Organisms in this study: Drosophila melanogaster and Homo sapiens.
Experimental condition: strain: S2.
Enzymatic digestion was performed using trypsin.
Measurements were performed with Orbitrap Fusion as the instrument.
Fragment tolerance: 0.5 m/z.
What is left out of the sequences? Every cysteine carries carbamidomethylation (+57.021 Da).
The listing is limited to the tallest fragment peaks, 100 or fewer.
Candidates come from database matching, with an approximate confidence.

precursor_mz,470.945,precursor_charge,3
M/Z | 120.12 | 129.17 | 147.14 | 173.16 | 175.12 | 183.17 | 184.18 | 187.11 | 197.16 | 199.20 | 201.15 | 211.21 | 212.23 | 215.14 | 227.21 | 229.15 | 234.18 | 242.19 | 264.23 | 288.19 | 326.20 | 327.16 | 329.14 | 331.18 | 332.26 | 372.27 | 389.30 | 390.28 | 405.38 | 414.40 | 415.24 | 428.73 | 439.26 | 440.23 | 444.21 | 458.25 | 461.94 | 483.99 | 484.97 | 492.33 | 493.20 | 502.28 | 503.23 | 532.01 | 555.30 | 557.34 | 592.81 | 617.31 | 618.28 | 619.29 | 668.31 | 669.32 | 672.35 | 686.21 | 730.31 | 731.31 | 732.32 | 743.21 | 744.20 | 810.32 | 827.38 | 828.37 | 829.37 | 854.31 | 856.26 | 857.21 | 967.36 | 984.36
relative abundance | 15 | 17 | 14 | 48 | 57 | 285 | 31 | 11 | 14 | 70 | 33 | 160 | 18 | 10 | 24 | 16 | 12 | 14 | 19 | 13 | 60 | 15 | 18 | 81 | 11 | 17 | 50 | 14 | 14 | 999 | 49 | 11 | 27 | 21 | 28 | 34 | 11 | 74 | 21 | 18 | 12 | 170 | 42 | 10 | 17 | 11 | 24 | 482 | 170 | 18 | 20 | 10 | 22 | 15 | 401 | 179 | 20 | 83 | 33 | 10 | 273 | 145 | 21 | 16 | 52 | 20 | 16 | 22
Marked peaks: {"y(7)": 743.21, "y(3)": 331.18, "y(8)": 856.26, "b(4)": 458.25, "y(7) isotope": 744.20, "y(4)": 444.21, "y(6)": 672.35, "b(6)": 668.31, "y(8) isotope": 857.21, "b(6) isotope": 669.32}
Proposed peptides:
1. KLDTPLADILPSK (probable)
Mods: none
Calculated mass: 1409.8130 Da
Matched intensity: 8%
Measured neutral mass: 1409.813 Da
Order not shown by the fragments: K1-T4, D8-I9, P11-K13